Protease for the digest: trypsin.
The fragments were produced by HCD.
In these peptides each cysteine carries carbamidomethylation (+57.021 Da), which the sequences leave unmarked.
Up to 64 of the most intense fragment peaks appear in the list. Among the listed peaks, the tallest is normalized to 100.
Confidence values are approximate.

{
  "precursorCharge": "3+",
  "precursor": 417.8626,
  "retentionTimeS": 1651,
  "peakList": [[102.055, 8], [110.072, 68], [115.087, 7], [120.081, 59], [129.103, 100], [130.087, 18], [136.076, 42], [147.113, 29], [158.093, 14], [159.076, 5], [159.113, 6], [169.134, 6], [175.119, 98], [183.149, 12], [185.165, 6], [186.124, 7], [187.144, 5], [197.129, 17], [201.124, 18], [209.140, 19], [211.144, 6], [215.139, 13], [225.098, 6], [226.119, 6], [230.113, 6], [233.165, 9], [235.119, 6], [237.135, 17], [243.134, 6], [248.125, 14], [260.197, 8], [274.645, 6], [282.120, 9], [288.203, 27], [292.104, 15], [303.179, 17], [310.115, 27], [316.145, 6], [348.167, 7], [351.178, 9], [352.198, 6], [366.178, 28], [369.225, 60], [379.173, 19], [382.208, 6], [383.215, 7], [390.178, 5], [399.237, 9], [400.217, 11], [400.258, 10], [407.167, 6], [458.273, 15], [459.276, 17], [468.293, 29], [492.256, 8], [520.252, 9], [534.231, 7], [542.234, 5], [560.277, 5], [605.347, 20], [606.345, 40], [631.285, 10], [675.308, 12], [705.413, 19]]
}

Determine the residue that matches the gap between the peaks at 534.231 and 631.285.
The match is proline (P): gap 97.054, residue mass 97.053.

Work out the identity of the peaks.
390.178 [y3] | 534.231 [y5] | 631.285 [y6] | 316.145 [y6 2+] | 310.115 [b3] | 407.167 [b4] | 520.252 [b5] | 292.104 [b3-H2O] | 282.120 [a3] | 379.173 [a4] | 492.256 [a5] | 110.072 [imm H] | 136.076 [imm Y]

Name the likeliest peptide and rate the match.
1. GDHPLTPGSHYA (prob. 99%)

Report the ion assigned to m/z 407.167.
mz=407.167; ion=b4; description=the first 4 residues (GDHP), charge 1+